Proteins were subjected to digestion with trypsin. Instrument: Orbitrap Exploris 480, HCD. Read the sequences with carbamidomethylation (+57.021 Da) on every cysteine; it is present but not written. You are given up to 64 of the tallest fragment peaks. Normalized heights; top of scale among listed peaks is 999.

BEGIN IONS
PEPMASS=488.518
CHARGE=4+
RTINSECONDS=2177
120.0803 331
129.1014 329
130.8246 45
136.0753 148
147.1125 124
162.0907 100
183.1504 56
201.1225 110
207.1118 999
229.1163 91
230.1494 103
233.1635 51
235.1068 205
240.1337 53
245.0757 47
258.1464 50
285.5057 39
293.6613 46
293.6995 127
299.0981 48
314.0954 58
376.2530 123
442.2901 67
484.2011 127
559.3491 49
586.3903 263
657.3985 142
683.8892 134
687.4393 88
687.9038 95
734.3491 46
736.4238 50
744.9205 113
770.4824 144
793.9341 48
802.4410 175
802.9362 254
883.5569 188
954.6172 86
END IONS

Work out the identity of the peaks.
y1 = 147.1125; y3 = 376.2530; y5 = 586.3903; y5++ = 293.6995; y6 = 687.4393; y8 = 883.5569; y8++ = 442.2901; y12++ = 687.9038; y13++ = 744.9205; y14++ = 802.4410; b2 = 235.1068; y1-H2O = 129.1014; y13-NH3++ = 736.4238; y14-NH3++ = 793.9341; a2 = 207.1118; int VT = 201.1225; int ID = 229.1163; int TK = 230.1494; int EK-H2O = 240.1337; int EK = 258.1464; imm(F) = 120.0803; y14++ M+1 = 802.9362

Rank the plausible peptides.
- SFIDNSFEKPVTPITKK: 0.99

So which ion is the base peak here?
The peak at m/z 207.1118 belongs to a2, i.e. the first 2 residues (SF), charge 1+, minus CO.

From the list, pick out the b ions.
b2.